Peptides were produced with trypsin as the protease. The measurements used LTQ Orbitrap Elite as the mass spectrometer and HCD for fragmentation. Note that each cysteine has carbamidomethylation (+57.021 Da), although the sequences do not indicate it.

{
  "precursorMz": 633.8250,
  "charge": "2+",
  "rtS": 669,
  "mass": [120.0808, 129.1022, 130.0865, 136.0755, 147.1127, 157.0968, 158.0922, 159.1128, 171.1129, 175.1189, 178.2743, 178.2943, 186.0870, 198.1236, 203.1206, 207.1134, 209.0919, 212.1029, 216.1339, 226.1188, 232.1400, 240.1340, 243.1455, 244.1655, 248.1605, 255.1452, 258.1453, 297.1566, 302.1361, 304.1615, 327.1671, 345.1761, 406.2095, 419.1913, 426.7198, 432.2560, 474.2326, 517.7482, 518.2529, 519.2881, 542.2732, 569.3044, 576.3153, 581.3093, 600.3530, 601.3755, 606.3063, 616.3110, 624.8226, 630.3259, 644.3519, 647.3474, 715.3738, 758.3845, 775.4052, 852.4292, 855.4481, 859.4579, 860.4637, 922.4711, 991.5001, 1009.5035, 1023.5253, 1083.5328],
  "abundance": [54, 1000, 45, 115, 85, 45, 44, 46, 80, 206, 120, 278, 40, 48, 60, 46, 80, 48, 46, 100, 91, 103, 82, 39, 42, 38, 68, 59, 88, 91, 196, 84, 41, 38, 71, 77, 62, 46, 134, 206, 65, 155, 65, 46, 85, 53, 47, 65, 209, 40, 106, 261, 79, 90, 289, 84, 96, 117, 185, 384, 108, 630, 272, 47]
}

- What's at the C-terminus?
  R, arginine.

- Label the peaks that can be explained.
  175.12 y1
232.14 y2
432.26 y4
519.29 y5
647.35 y6
775.41 y7
922.47 y8
1009.50 y9
569.30 y10++
258.15 b2
345.18 b3
518.25 b9++
158.09 y1-NH3
630.33 y6-NH3
758.38 y7-NH3
991.50 y9-H2O
240.13 b2-H2O
327.17 b3-H2O
474.23 b4-H2O
624.82 parent-H2O++
171.11 internal LG
198.12 internal KS-H2O
216.13 internal KS
120.08 imm. F

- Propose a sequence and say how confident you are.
  (ac)-SKSFQQSSLGR (99%)

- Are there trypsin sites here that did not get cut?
  The number of missed sites is 1: after K2.

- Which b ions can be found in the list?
  b2, b3 and b9.